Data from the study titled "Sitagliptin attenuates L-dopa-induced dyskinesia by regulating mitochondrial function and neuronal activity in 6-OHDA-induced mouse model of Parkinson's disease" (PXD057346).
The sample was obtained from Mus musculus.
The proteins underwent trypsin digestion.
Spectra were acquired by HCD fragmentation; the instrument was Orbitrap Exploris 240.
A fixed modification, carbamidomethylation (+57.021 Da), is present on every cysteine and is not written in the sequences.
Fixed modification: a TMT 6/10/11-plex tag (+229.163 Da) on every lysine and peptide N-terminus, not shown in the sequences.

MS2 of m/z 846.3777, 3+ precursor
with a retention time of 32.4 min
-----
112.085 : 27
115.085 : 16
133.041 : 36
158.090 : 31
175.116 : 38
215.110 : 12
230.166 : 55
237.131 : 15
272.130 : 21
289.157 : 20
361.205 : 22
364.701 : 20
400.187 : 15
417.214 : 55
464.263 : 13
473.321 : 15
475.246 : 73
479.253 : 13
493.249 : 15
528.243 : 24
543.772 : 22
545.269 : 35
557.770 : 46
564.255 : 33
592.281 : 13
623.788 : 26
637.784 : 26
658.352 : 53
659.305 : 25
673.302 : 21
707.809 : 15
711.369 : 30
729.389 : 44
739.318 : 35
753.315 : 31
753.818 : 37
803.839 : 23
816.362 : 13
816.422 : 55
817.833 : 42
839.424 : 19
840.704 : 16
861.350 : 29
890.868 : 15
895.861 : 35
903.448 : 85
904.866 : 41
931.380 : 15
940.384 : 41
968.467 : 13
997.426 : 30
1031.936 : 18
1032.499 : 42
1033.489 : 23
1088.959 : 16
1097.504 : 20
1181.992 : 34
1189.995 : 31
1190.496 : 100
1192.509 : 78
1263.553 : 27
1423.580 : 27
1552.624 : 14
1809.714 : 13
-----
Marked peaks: y1 at 175.116; y3 at 289.157; y5 at 417.214; y6 at 545.269; y7 at 658.352; y8 at 729.389; y9 at 816.422; y10 at 903.448; y11 at 1032.499; y12 at 1192.509; y13 at 1263.553; y14 at 1423.580; y15 at 1552.624; y17 at 1809.714; y19 2+ at 1031.936; y20 2+ at 1088.959; b1 at 361.205; b2 at 475.246; b4 2+ at 364.701; b6 2+ at 493.249; b7 2+ at 557.770; b8 2+ at 637.784; b9 2+ at 673.302; b10 2+ at 753.315; b11 2+ at 817.833; b12 2+ at 861.350; b13 2+ at 904.866; b14 2+ at 940.384; b20 2+ at 1181.992; y1-NH3 at 158.090; y2-NH3 at 215.110; y3-NH3 at 272.130; y5-NH3 at 400.187; y6-NH3 at 528.243; b4-NH3 at 711.369; b5-NH3 at 839.424; b6-NH3 at 968.467; b7-NH3 at 1097.504; b13-H2O 2+ at 895.861; b14-H2O 2+ at 931.380; p-NH3 3+ at 840.704; imm. R-NH3 at 112.085; imm. C(cam) at 133.041; intact tag at 230.166; b10 2+ M+1 at 753.818
Best hit: MNPRQEECACESSALQGAGGR, 0.99
Modifications: only the fixed ones
Calculated mass: 2536.1420 Da
Matched intensity: 76%
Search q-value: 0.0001
Protein: Protrudin (Zfyve27, Q3TXX3)
Organism: Mus musculus
Order not fixed by the main ion series: P3-R4, Q5-E6, G17-A18